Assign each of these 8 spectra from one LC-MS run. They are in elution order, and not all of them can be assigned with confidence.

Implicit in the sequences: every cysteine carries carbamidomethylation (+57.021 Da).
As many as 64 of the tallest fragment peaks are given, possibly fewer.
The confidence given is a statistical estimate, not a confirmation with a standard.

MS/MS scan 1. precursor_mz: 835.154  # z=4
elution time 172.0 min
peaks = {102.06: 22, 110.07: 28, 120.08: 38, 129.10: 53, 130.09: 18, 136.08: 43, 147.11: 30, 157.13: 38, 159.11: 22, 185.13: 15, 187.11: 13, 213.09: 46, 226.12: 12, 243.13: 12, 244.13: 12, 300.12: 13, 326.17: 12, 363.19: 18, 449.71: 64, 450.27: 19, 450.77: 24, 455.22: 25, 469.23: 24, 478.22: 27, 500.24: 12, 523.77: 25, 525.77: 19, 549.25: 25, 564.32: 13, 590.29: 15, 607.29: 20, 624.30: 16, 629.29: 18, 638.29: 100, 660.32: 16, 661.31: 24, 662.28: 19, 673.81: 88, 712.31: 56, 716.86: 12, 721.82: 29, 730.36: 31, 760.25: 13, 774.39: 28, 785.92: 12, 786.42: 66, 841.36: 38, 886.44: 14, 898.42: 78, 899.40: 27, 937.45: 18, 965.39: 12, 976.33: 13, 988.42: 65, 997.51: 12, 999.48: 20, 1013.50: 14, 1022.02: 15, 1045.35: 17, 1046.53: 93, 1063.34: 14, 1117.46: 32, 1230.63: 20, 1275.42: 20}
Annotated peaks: no assignments
Plausible peptides: no peptide assigned

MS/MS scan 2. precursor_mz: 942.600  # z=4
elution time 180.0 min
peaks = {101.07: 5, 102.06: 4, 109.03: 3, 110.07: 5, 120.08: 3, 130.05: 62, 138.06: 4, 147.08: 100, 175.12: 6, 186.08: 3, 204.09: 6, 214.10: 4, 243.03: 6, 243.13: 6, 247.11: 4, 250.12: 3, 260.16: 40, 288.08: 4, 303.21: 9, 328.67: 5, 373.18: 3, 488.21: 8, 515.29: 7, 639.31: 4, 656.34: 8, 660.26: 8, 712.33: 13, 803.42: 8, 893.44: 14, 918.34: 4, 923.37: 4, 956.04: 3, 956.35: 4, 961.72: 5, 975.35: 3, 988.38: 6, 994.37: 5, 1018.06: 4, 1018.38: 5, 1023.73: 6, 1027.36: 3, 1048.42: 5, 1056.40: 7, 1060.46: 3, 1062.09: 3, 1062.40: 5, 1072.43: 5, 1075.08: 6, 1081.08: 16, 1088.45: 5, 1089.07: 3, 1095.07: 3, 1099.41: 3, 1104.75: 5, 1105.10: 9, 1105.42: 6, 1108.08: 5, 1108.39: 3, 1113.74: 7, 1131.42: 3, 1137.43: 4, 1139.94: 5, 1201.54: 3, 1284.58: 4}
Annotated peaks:
147.08	y1 +Q
260.16	y2 +L
373.18	b3 +TRD
488.21	b4 +D
660.26	b6 +GD
918.34	b8 +EE
1088.45	b10 +GL
1201.54	b11 +L
130.05	y1-17
243.13	y2-17
1284.58	b12-98
988.38	b17-98^2
1060.46	a10
288.08	DDG internal
101.07	Q immonium
102.06	E immonium
110.07	H immonium
Plausible peptides:
1. TRDDGDEEGLLT[Phospho]HS[Phospho]EEELEHS[Phospho]QDTDADDGALQ | 55%
2. TRDDGDEEGLLT[Phospho]HS[Phospho]EEELEHSQDT[Phospho]DADDGALQ | 25%
3. anything else | 20%
Same sequence; the site is what is uncertain.

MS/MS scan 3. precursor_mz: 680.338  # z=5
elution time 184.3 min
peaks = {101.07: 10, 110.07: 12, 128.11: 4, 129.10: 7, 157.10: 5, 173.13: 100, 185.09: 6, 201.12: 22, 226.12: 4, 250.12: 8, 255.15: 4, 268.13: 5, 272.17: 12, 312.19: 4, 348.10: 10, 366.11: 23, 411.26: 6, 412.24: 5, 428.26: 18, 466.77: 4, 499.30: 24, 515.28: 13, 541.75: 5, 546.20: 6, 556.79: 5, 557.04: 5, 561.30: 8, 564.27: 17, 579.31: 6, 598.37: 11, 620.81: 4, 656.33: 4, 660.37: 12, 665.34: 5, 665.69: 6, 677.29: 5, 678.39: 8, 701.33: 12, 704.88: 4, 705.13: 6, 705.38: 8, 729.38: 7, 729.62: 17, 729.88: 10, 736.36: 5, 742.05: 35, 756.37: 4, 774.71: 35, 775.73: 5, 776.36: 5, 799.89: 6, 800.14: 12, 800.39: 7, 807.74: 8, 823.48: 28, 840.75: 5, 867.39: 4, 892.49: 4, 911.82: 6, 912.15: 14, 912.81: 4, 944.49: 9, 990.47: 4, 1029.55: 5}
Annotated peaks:
272.17	y2 +PR
428.26	y4 +GV
499.30	y5 +A
598.37	y6 +V
823.48	y8 +PQ
412.24	y8^2
990.47	y9 +S[Phospho]
564.27	y10^2 +H
620.81	y11^2 +I
656.33	y12^2 +A
756.37	y14^2 +AE
774.71	y21^3
807.74	y22^3 +V
840.75	y23^3 +V
944.49	y26^3 +PTL
201.12	b2 +TV
255.15	y2-17
892.49	y9-98
1029.55	y10-98
515.28	y10-98^2
173.13	a2
129.10	GV-28 internal
157.10	GV internal
185.09	PS internal
226.12	PQ internal
312.19	PTL internal
348.10	PST[Phospho]-18 internal
366.11	PST[Phospho] internal
411.26	PTLV internal
677.29	PST[Phospho]PTL internal
101.07	Q immonium
110.07	H immonium
Plausible peptides:
1. TVPST[Phospho]PTLVVPHRTDGFAEAIHS[Phospho]PQVAGVPR with an M+1 precursor | 55%
2. TVPS[Phospho]TPTLVVPHRTDGFAEAIHS[Phospho]PQVAGVPR with an M+1 precursor | 25%
3. TVPSTPT[Phospho]LVVPHRTDGFAEAIHS[Phospho]PQVAGVPR with an M+1 precursor | 15%
4. TVPSTPTLVVPHRT[Phospho]DGFAEAIHS[Phospho]PQVAGVPR with an M+1 precursor | 5%
Same sequence; the site is what is uncertain.

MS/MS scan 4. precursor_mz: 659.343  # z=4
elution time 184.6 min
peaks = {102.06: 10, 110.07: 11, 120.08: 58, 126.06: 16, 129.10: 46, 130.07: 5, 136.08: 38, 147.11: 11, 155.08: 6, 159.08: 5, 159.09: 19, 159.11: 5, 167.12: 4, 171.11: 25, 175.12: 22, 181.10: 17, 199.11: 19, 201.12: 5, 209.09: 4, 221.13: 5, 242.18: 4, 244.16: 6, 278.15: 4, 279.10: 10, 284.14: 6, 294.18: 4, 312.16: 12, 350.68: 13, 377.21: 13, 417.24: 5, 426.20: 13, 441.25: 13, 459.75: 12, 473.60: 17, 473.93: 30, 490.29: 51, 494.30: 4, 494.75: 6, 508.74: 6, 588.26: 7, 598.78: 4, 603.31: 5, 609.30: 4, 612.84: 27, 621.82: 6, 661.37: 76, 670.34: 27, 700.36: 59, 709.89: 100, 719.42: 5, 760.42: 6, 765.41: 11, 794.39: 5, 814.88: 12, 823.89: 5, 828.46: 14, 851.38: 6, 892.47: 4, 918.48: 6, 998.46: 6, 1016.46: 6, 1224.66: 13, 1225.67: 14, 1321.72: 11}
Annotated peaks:
175.12	y1 +R
417.24	y3 +LE
603.31	y5 +GE
700.36	y6 +P
350.68	y6^2
828.46	y7 +K
1224.66	y10 +PWL
612.84	y10^2
1321.72	y11 +P
661.37	y11^2
441.25	y11^3
709.89	y12^2 +P
473.60	y12^3
760.42	y13^2 +T
588.26	b4
1016.46	b8
508.74	b8^2
490.29	b4-98
294.18	b5-98^2
851.38	b7-18
426.20	b7-18^2
918.48	b8-98
998.46	b8-18
459.75	b8-98^2
598.78	b10-18^2
155.08	PG internal
171.11	PT-28 internal
181.10	PT-18 internal
199.11	PT internal
242.18	LK internal
284.14	PW internal
719.42	PPPWLK internal
102.06	E immonium
110.07	H immonium
120.08	F immonium
159.09	W immonium
473.93	y12^3 iso1
1225.67	y10 iso1
Plausible peptides:
1. LHRT[Phospho]PPSFPTPPPWLKPGELER with an M+2 precursor | 98%

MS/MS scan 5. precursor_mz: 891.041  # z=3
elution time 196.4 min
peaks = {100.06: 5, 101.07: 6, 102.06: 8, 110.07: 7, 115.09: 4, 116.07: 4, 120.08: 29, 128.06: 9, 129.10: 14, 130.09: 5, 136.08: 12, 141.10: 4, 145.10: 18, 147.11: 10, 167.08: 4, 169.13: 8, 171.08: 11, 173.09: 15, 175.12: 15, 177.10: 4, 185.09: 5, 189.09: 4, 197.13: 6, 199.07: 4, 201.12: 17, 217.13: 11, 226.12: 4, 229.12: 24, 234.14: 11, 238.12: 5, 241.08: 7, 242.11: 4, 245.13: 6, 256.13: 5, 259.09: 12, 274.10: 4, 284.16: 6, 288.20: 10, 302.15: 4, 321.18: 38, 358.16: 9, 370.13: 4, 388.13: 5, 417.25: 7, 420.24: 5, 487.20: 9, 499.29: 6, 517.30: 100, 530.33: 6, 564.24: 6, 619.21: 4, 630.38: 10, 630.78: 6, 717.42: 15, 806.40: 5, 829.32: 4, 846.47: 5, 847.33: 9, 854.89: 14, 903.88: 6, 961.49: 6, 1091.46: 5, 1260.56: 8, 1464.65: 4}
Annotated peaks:
147.11	y1 +K
234.14	y2 +S
321.18	y3 +S
1260.56	y10
630.78	y10^2
847.33	b7
129.10	y1-18
130.09	y1-17
829.32	b7-18
101.07	Q immonium
102.06	E immonium
120.08	F immonium
Plausible peptides:
1. KECGQEDLDSTFT[Phospho]ICEDIKSSK with an M+1 precursor | 55%
2. anything else | 45%

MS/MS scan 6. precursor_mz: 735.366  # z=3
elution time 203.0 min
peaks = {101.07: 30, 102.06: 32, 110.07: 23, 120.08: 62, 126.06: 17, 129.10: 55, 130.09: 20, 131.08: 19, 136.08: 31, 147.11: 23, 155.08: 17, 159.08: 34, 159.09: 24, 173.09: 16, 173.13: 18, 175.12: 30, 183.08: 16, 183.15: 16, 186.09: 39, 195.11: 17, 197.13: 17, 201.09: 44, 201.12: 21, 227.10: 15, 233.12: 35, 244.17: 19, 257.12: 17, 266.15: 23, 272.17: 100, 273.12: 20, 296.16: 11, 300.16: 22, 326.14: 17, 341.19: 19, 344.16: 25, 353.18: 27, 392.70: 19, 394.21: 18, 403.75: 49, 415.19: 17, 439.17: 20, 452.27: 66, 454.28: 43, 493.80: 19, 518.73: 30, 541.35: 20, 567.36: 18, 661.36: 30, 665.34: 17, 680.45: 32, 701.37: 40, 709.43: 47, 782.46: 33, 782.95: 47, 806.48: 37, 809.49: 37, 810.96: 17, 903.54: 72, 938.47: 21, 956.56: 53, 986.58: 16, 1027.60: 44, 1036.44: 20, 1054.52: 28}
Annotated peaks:
147.11	y1 +K
244.17	y2 +P
701.37	y7
1036.44	y10 +PGT[Phospho]
518.73	y10^2
130.09	y1-17
392.70	y8-98^2
938.47	y10-98
129.10	a2
102.06	E immonium
Plausible peptides:
1. GVIDLAEVEAVAPGT[Phospho]PTMGAPK with an M+1 precursor | 60%
2. anything else | 40%

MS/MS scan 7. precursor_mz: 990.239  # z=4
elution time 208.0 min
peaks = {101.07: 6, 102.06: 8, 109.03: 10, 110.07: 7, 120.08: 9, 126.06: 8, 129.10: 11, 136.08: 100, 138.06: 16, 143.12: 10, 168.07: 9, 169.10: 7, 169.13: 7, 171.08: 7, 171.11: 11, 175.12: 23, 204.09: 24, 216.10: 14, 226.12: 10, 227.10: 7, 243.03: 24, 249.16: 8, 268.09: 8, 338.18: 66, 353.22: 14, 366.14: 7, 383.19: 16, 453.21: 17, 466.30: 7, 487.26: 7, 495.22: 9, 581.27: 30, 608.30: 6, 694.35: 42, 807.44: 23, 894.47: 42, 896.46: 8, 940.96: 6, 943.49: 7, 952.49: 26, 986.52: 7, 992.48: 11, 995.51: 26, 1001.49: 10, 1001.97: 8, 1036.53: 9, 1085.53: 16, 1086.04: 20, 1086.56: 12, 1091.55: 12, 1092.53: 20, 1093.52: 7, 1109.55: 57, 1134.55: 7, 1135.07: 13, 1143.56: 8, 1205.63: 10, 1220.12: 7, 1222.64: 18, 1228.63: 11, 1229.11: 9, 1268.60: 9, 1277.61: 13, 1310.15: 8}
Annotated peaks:
175.12	y1 +R
338.18	y2 +Y
453.21	y3 +D
581.27	y4 +Q
694.35	y5 +I
807.44	y6 +L
894.47	y7 +S
995.51	y8 +T
1109.55	y9 +N
1222.64	y10 +I
171.11	b2 +GI
1001.49	b18^2
1085.53	b20^2 +PA
1135.07	b21^2 +V
1091.55	y9-18
1092.53	y9-17
353.22	b4-98
466.30	b5-98
952.49	b18-98^2
992.48	b18-18^2
1036.53	b20-98^2
1277.61	b24-18^2
143.12	a2
169.10	PA internal
216.10	NT internal
383.19	PAVD internal
101.07	Q immonium
110.07	H immonium
136.08	Y immonium
Plausible peptides:
1. GILS[Phospho]LPHQAS[Phospho]PVSRTPSLPAVDTSYINTSLIQDYR with an M+1 precursor | 50%
2. GILSLPHQAS[Phospho]PVSRT[Phospho]PSLPAVDTSYINTSLIQDYR with an M+1 precursor | 20%
3. GILS[Phospho]LPHQASPVSRT[Phospho]PSLPAVDTSYINTSLIQDYR with an M+1 precursor | 10%
4. GILSLPHQAS[Phospho]PVS[Phospho]RTPSLPAVDTSYINTSLIQDYR with an M+1 precursor | 10%
5. anything else | 10%
Same sequence; the site is what is uncertain.

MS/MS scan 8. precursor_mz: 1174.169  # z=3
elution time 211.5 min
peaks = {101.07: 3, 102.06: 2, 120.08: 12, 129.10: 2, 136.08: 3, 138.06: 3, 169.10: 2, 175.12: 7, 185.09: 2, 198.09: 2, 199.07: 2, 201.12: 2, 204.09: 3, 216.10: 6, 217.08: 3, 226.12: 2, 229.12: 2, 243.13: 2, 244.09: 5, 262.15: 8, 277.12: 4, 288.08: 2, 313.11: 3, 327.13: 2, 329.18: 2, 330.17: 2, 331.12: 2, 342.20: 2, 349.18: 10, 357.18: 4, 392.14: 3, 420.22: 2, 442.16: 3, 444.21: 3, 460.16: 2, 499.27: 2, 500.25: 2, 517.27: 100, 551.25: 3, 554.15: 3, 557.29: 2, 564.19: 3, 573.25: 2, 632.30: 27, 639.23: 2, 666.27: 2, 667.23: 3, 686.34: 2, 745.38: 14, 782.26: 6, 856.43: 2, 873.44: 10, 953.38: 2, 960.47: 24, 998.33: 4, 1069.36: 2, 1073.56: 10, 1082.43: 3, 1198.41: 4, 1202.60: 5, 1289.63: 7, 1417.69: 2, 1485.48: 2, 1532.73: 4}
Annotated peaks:
175.12	y1 +R
262.15	y2 +S
349.18	y3 +S
420.22	y4 +A
517.27	y5 +P
632.30	y6 +D
745.38	y7 +L
873.44	y8 +Q
960.47	y9 +S
1073.56	y10 +L
1202.60	y11 +E
1289.63	y12 +S
1417.69	y13 +Q
1532.73	y14 +D
185.09	b2 +SP
554.15	b5 +S[Phospho]SD
667.23	b6 +L
782.26	b7 +D
998.33	b9 +TD
1198.41	b11 +AE
1485.48	b14 +GDD
499.27	y5-18
169.10	PA internal
198.09	QS-18 internal
199.07	DT-18 internal
201.12	LS internal
216.10	QS internal
217.08	DT internal
229.12	DL internal
243.13	EL internal
244.09	DQ internal
277.12	FE internal
288.08	GDD internal
313.11	DQS-18 internal
329.18	LSQ internal
330.17	LDT internal
331.12	DQS internal
342.20	LLD internal
357.18	LDQ internal
392.14	DFE internal
444.21	LDQS internal
460.16	DQSE internal
101.07	Q immonium
102.06	E immonium
120.08	F immonium
Plausible peptides:
1. SPS[Phospho]SDLDTDAEGDDFELLDQSELSQLDPASSR with an M+1 precursor | 45%
2. SPSS[Phospho]DLDTDAEGDDFELLDQSELSQLDPASSR with an M+1 precursor | 40%
3. S[Phospho]PSSDLDTDAEGDDFELLDQSELSQLDPASSR with an M+1 precursor | 15%
Same sequence; the site is what is uncertain.

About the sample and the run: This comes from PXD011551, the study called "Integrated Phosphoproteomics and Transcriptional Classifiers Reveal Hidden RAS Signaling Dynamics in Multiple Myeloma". The biological material was derived from Homo sapiens. Phosphoproteomics of human multiple myeloma cell lines to study RAS-related signaling. Here two lines, MM.1S and AMO-1, are profiled in three biological replicates each, label-free. The sample: health: multiple myeloma; strain: MM.1S; extract: phosphopeptide enrichment (Fe3+-IMAC). Protease: trypsin. How were the spectra acquired? On Q Exactive Plus, using HCD.